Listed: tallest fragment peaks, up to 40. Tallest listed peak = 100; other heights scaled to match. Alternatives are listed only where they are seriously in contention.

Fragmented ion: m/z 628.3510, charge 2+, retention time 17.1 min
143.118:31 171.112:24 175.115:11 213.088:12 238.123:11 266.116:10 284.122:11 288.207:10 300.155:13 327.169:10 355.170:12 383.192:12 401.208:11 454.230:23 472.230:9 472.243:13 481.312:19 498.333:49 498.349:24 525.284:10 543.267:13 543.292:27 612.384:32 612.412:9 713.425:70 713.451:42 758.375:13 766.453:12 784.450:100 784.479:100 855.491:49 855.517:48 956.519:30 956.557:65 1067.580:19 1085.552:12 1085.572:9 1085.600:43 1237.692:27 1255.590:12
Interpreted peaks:
y1	175.115
y2	288.207
y4	498.333
y5	612.384
y6	713.425
y7	784.479
y8	855.517
y9	956.557
y10	1085.600
y10(2+)	543.292
b2	171.112
b3	300.155
b4	401.208
b5	472.243
b6	543.267
b8	758.375
y4-NH3	481.312
y7-H2O	766.453
y10-H2O	1067.580
b4-H2O	383.192
b5-H2O	454.230
b6-H2O	525.284
a2	143.118
Peptide: AVETAATNPLIR (firm, 99%)
Modified residues: none
Monoisotopic mass: 1254.6932 Da
Matched intensity: 63%
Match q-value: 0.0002
Measured neutral mass: 1254.687 Da
Residues whose order the peaks leave open: A1-V2, P9-L10

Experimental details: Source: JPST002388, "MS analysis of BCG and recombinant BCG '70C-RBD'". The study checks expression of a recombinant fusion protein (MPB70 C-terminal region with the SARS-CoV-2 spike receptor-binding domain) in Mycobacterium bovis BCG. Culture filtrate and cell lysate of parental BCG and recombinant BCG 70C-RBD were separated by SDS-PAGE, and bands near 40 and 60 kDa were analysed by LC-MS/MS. Sample details: organism: Mycobacterium bovis BCG; medium: Sauton medium; extract: SDS-PAGE gel band, in-gel trypsin digest. The proteins were cleaved with trypsin. The peptides were measured on TripleTOF 5600.